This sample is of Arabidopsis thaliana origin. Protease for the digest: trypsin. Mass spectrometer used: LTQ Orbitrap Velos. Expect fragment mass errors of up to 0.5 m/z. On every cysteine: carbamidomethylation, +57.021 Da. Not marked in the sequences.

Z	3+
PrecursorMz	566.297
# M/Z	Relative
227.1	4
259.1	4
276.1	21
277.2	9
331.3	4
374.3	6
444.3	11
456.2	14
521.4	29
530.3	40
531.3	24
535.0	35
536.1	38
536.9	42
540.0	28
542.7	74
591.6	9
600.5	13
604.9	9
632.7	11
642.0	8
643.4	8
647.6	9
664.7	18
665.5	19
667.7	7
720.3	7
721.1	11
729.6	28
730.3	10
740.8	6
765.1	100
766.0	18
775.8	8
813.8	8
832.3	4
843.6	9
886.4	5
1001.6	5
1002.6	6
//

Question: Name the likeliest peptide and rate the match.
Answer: APAEEEKVAEKAPAEK
Match probability: 0.99

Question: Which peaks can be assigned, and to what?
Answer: 259.1: y2-NH3, 276.1: y2, 444.3: y4, 536.1: y10++, 536.9: y15-H2O+++, 542.7: y15+++, 591.6: y11-H2O++ or b11++, 600.5: y11++, 643.4: y6, 729.6: y13++, 765.1: y14++, 775.8: b15++, 813.8: y15++, 843.6: y8

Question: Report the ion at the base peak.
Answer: The peak at m/z 765.1 comes from y14++, that is, the last 14 residues (AEEEKVAEKAPAEK), charge 2+.